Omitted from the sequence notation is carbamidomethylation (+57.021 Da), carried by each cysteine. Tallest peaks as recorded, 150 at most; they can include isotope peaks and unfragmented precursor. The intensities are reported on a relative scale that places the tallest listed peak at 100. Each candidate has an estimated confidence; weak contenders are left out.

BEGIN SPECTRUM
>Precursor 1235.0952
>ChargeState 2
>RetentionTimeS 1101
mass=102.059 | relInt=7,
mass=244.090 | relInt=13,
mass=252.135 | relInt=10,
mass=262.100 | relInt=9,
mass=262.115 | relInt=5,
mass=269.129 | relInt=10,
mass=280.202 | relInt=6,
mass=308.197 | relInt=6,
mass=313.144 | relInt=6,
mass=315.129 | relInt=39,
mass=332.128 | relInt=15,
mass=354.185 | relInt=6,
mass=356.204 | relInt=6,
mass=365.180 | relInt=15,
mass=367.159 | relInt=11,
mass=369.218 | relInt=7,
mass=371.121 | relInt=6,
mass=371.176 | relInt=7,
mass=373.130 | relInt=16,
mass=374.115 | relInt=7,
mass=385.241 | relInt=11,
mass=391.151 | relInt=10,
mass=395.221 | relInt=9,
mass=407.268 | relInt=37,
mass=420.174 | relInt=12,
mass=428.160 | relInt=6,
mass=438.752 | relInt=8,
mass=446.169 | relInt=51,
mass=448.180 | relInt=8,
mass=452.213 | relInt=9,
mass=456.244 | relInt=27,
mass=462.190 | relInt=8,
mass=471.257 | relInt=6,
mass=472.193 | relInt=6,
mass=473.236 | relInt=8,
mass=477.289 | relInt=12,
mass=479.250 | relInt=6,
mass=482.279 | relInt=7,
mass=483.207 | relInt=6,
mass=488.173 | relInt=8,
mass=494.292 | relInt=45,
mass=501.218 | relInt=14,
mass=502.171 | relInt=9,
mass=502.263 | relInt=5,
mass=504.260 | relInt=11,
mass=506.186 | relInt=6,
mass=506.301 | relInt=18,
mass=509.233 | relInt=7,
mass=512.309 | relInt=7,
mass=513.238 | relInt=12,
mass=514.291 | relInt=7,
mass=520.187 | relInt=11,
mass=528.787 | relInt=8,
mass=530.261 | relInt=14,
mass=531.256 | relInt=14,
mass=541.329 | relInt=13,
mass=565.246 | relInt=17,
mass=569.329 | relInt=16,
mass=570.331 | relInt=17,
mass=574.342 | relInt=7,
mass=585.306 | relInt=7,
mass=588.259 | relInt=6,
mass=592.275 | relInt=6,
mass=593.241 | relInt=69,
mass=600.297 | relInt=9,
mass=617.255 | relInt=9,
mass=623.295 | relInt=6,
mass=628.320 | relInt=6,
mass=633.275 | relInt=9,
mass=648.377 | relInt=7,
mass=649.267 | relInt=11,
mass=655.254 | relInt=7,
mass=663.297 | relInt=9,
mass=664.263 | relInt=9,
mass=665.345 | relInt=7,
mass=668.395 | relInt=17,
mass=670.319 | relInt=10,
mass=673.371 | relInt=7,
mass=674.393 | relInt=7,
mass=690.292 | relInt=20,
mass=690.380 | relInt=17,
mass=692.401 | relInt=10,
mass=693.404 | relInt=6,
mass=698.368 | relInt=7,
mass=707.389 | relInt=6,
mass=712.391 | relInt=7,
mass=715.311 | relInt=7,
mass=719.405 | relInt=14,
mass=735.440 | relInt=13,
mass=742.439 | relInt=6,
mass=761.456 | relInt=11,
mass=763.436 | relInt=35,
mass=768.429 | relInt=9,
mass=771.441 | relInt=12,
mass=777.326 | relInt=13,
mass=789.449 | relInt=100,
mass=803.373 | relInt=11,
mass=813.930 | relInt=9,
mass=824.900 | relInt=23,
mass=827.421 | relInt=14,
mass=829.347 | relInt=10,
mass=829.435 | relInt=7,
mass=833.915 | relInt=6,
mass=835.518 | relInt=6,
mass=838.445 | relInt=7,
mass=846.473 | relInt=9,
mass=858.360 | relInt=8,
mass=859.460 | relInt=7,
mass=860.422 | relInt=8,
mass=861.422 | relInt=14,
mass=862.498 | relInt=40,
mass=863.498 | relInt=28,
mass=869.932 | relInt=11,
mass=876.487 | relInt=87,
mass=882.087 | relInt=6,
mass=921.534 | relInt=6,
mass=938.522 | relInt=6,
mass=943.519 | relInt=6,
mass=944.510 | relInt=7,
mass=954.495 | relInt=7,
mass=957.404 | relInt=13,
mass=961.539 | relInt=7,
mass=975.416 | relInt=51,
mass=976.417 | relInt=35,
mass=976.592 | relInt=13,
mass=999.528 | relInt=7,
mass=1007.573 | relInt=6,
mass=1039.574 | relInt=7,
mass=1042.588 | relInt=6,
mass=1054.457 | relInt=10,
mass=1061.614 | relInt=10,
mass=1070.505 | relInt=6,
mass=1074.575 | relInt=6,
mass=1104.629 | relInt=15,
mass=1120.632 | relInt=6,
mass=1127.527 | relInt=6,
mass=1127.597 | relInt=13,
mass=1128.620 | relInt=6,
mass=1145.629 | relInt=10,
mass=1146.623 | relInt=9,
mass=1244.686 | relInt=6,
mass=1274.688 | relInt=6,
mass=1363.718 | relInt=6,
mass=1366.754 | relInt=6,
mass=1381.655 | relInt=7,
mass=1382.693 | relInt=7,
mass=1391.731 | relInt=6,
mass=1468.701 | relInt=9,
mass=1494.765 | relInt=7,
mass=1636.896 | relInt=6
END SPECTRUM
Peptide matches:
- NAEMFPSPTPPLVSPTAVIEEEN, high, 99%
Modified residues: none
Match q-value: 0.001
Observed mass: 2468.176 Da
Residues the ladder does not order: N1-E3, P8-T9, P10-V13, P15-T16, A17-V18, E22-N23
Fragment ions:
- 262.100: y2
- 391.151: y3
- 520.187: y4
- 633.275: y5
- 803.373: y7
- 1494.765: y14
- 315.129: b3
- 446.169: b4
- 593.241: b5
- 690.292: b6
- 777.326: b7
- 975.416: b9
- 1381.655: b13
- 1468.701: b14
- 244.090: y2-H2O
- 373.130: y3-H2O
- 374.115: y3-NH3
- 502.171: y4-H2O
- 715.311: y6-NH3
- 1070.505: y10-H2O
- 428.160: b4-H2O
- 957.404: b9-H2O
- 1054.457: b10-H2O
- 565.246: a5
- 308.197: int PPL
- 332.128: int AEM
- 385.241: int TAVI
- 494.292: int PPLVS
- 501.218: int IEEE
- 976.417: b9 isotope

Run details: The sample is from Saccharomyces cerevisiae. Sample conditions: genotype: wild type; method: TiO2 phospho enrichment, timsTOF Flex ddaPASEF. The peptides come from proteins digested with trypsin.